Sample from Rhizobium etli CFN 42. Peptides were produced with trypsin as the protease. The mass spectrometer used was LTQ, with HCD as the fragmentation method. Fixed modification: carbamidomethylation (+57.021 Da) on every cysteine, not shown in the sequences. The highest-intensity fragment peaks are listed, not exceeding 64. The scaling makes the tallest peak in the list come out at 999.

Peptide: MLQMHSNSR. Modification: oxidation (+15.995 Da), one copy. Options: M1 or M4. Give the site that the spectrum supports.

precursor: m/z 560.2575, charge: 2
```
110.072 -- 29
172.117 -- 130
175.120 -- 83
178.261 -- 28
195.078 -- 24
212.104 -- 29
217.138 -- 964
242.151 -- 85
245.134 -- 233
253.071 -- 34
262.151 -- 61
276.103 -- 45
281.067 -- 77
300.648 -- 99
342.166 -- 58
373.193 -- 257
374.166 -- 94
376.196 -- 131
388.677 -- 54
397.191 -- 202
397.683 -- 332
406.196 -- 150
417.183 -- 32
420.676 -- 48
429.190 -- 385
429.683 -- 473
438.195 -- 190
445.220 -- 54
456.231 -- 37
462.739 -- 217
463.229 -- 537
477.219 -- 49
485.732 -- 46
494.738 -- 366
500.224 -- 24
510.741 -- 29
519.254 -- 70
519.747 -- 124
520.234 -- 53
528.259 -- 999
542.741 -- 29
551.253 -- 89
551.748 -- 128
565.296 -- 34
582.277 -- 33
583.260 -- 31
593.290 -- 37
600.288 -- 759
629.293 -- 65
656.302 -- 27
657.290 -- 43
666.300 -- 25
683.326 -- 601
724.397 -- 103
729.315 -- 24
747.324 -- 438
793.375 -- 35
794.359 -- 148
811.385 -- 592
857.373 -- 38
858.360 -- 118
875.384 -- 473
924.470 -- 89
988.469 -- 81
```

With the modification on M4 there is a fit to y8²⁺ at 494.738, y6 at 747.324 and y7 at 875.384; with it on M1 there is not. The modification resides on M4; written in full, MLQM(+15.99)HSNSR.

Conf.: high, 99%
Matched peaks:
528.259 parent-CH4SO²⁺
217.138 a2
600.288 y5
683.326 y6-CH4SO
811.385 y7-CH4SO
463.229 y4
875.384 y7
429.683 b7²⁺
747.324 y6
429.190 y7-H2O²⁺
494.738 y8²⁺
373.193 b3
245.134 b2
462.739 y8-CH4SO²⁺
438.195 y7²⁺
406.196 y7-CH4SO²⁺
376.196 y3
551.748 parent-NH3²⁺
858.360 b7
300.648 y5²⁺
374.166 y6²⁺
551.253 parent-H2O²⁺
924.470 y8-CH4SO
242.151 internal-LQ
175.120 y1
988.469 y8
629.293 a5
262.151 y2
342.166 y6-CH4SO²⁺
445.220 y4-H2O
520.234 b4
420.676 b7-H2O²⁺
485.732 y8-H2O²⁺
276.103 internal-QM(+15.99)
657.290 b5
857.373 y7-H2O
456.231 b4-CH4SO
593.290 b5-CH4SO
582.277 y5-H2O
583.260 y5-NH3
110.072 imm H
729.315 y6-H2O